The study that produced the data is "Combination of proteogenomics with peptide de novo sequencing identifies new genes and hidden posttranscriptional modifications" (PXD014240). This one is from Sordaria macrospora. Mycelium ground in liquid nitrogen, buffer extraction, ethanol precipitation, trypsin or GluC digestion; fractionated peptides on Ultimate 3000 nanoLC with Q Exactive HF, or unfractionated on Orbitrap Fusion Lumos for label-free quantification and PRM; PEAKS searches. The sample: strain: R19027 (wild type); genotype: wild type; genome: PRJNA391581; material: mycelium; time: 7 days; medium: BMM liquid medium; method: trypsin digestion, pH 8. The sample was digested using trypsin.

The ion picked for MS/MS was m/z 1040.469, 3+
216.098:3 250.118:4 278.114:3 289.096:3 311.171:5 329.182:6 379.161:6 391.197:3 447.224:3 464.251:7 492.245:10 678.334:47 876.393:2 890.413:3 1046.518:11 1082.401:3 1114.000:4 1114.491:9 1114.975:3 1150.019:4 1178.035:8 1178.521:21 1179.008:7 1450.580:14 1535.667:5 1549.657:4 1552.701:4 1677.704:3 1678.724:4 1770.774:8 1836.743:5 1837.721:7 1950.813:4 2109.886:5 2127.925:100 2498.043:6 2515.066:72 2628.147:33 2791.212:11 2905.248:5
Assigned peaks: 678.334 y_5+; 890.413 y_7+; 1046.518 y_8+; 1552.701 y_12+; 1770.774 y_14+; 2127.925 y_17+; 1114.000 y_18++; 2515.066 y_21+; 2628.147 y_22+; 2791.212 y_23+; 2905.248 y_24+; 329.182 b_3+; 492.245 b_4+; 1535.667 y_12-NH3+; 2109.886 y_17-H2O+; 2498.043 y_21-NH3+; 311.171 b_3-H2O+; 876.393 b_8-NH3+; 464.251 a_4+; 216.098 internal TN; 250.118 internal NY-CO; 278.114 internal NY; 289.096 internal C(+57.02)GA; 379.161 internal TNY; 391.197 internal NYL
Peptide candidates: {"ITNYLC(+57.02)GAVPMESMPMYDRPDGPYWR": "90%"}
Modified residues: carbamidomethylation on C6
Elemental formula: C138H203N35O40S4
Share of listed intensity explained: 79%
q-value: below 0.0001
Protein: Uncharacterized protein (SMACR_09550, A0A8S8ZS03)
Protein positions: 88-113